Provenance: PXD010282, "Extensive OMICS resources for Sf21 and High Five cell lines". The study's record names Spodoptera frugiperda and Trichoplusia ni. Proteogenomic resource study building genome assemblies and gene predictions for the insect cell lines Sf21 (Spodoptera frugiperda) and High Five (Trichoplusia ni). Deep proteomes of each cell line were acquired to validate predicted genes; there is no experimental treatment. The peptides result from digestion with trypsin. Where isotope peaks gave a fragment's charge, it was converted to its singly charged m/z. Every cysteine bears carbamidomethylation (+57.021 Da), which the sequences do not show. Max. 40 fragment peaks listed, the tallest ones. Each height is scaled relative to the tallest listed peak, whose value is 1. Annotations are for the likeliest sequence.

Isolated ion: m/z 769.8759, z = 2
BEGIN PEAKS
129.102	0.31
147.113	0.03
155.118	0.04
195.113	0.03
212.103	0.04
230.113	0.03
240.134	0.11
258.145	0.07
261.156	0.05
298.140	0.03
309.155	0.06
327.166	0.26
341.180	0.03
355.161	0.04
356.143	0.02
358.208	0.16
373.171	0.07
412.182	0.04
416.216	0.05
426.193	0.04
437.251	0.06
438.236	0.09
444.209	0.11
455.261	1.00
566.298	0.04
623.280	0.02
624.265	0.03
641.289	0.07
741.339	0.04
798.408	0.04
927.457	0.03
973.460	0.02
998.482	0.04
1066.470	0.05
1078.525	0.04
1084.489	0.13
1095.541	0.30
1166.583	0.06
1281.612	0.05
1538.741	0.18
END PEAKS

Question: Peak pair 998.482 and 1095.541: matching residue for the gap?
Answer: The match is proline (P): gap 97.059, residue mass 97.053.

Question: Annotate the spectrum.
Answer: 147.113 -> y1 +K, 261.156 -> y2 +N, 358.208 -> y3 +P, 455.261 -> y4 +P, 798.408 -> y7 +NTQ, 927.457 -> y8 +E, 998.482 -> y9 +A, 1095.541 -> y10 +P, 1166.583 -> y11 +A, 1281.612 -> y12 +D, 258.145 -> b2 +KE, 373.171 -> b3 +D, 444.209 -> b4 +A, 741.339 -> b7 +PAE, 1084.489 -> b10 +NTQ, 129.102 -> y1-H2O, 341.180 -> y3-NH3, 437.251 -> y4-H2O, 438.236 -> y4-NH3, 566.298 -> y5-NH3, 1078.525 -> y10-NH3, 240.134 -> b2-H2O, 355.161 -> b3-H2O, 356.143 -> b3-NH3, 1066.470 -> b10-H2O, 416.216 -> a4, 1538.741 -> prec, 195.113 -> int. PP, 212.103 -> int. PN, 230.113 -> int. TQ, 298.140 -> int. PAE, 309.155 -> int. PPN, 327.166 -> int. TQP, 412.182 -> int. PAEN, 641.289 -> int. PAENTQ

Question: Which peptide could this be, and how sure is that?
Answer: KEDAPAENTQPPNK [99%]

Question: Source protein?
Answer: Protein wings apart-like (LOC118269542, A0A9R0D555, Spodoptera frugiperda), residues 165 to 178; it is shared, with other genes numbering 2.

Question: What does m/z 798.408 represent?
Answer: The ion y7 gives the peak at m/z 798.408; it corresponds to the last 7 residues (NTQPPNK), charge 1+.

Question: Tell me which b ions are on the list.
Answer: b2, b3, b4, b7 and b10.

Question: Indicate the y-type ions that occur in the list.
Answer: y1, y2, y3, y4, y7, y8, y9, y10, y11 and y12.